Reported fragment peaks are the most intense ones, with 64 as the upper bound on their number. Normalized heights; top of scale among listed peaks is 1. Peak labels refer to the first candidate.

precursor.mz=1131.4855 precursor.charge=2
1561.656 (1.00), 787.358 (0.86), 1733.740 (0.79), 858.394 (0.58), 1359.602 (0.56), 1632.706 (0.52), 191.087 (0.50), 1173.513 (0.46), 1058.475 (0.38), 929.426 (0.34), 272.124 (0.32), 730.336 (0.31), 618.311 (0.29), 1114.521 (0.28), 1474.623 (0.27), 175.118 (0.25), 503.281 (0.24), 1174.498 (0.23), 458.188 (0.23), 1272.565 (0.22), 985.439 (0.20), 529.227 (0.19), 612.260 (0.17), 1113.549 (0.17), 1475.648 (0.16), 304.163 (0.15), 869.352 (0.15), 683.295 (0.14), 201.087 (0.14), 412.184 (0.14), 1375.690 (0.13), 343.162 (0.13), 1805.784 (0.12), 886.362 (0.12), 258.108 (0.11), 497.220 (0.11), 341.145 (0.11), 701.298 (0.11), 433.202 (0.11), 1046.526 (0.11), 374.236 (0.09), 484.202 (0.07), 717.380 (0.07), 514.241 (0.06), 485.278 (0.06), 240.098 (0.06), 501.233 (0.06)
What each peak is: y_1 +R 175.118; y_2 +E 304.163; y_3 +E 433.202; y_6 +PAE 730.336; y_7 +G 787.358; y_8 +A 858.394; y_9 +A 929.426; y_10 +E 1058.475; y_11 +D 1173.513; y_12 +V 1272.565; y_13 +S 1359.602; y_14 +D 1474.623; y_15 +S 1561.656; y_16 +A 1632.706; y_17 +T 1733.740; b_3 +AAE 272.124; b_4 +A 343.162; b_5 +D 458.188; b_6 +A 529.227; b_8 +TA 701.298; b_7-H2O 612.260; b_8-H2O 683.295; a_6 501.233; int AE 201.087; int ADA 258.108
Possible peptides:
* AAEADATASDSVDEAAGPAEEER (prob. 99%)
Modified residues: none
Precursor mass error: -0.1 ppm
Explained intensity: 71%
Source protein: DUF3710 domain-containing protein (SRIMR7_09885, A0ABY3YWY0)
Location: 17-39
Neutral mass: 2260.956 Da

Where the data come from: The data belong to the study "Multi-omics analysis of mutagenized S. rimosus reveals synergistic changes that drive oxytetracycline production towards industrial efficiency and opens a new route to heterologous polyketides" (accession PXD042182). The sample was obtained from Streptomyces rimosus subsp. rimosus. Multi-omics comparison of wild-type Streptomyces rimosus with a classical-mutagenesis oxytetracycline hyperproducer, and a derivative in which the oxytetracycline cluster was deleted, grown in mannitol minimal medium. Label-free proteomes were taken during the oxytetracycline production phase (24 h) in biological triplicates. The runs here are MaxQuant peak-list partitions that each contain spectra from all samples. Recorded for this sample: material: cells. Digestion enzyme: trypsin. Run on Q Exactive HF. Fragments with a clear isotope pattern were recalculated as singly charged ions.